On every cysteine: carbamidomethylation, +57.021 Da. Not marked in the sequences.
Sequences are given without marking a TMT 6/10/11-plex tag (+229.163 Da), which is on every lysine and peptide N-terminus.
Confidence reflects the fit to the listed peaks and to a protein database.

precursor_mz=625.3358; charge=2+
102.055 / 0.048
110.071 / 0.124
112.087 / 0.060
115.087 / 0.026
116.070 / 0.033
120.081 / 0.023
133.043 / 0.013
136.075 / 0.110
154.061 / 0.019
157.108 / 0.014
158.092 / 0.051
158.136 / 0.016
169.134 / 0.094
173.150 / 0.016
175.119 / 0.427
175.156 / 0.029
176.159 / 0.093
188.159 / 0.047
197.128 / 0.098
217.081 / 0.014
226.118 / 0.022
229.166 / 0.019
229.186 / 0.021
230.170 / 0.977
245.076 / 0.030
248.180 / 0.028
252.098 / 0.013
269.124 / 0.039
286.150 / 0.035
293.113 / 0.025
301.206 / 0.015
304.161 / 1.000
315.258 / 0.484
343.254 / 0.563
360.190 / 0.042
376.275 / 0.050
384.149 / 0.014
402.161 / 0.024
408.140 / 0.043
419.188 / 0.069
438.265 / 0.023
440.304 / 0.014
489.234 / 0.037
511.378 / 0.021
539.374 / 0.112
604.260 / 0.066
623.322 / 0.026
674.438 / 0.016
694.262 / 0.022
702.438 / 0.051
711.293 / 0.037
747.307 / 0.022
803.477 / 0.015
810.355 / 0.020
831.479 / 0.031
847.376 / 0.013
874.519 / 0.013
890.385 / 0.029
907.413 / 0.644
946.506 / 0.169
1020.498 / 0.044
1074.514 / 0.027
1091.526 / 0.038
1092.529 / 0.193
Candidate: IPVYEDER (0.99)
PTMs: only the fixed ones
Chemical formula: C53[13C]4H89N12[15N]O18
Precursor mass error: +1.4 ppm
Matched intensity: 84%
From protein: Uncharacterized protein (NEMVEDRAFT_v1g178345, A7RIF4)
Precursor neutral mass: 1248.657 Da
Peak annotations:
ion	m/z
immonium E	102.055
immonium R-NH3	112.087
immonium Y	136.075
y1-H2O	157.108
y1-NH3	158.092
PV-CO internal	169.134
y1	175.119
PV internal	197.128
ED-CO internal	217.081
whole tag	230.170
ED internal	245.076
y2-H2O	286.150
YE internal	293.113
y2	304.161
a1	315.258
b1	343.254
PVY internal	360.190
y3-NH3	402.161
YED internal	408.140
y3	419.188
b2	440.304
PVYE internal	489.234
a3	511.378
b3	539.374
PVYED internal	604.260
a4	674.438
y5-NH3	694.262
b4	702.438
y5	711.293
y6	810.355
b5	831.479
y7-NH3	890.385
y7	907.413
b6	946.506

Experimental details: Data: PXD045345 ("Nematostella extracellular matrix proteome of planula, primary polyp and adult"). This one is from Nematostella vectensis. Recorded for this sample: material: decellularized mesoglea (extracellular matrix). The digest was prepared with trypsin. Instrument = Q Exactive.